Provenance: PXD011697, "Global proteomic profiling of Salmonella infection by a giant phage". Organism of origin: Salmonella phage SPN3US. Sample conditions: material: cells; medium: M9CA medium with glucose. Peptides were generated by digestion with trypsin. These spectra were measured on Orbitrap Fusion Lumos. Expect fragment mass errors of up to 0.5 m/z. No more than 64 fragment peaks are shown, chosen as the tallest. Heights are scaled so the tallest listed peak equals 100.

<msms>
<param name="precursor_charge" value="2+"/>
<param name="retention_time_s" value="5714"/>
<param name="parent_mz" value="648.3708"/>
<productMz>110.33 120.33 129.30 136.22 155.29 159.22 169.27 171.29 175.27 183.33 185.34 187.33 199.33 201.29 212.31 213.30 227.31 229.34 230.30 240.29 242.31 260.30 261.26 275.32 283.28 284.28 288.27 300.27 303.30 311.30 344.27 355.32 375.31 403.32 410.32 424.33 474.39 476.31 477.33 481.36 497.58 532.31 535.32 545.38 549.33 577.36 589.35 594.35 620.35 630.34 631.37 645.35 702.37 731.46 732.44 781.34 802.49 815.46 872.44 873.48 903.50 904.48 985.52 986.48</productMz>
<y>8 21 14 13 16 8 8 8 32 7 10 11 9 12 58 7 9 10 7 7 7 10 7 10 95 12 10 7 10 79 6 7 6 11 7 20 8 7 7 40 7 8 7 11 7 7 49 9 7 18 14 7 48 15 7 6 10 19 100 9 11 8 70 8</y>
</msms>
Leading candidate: (+26.02)-AGGVLGILGELDR
Conf.: 90%
Alternatives: n/a
Theoretical neutral mass: 1294.7245 Da; Share of listed intensity explained: 61%; Cleavages seen: 10 of 12; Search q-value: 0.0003; Residues whose order the peaks leave open: A1-G2, L11-D12
Peak identities: 155.29 is b2, 175.27 is y1, 212.31 is b3, 283.28 is a4, 311.30 is b4, 403.32 is y3, 424.33 is b5, 481.36 is b6, 532.31 is y4, 589.35 is y5, 594.35 is b7, 702.37 is y6, 815.46 is y7, 872.44 is y8, 873.48 is y8 iso1, 985.52 is y9, 986.48 is y9 iso1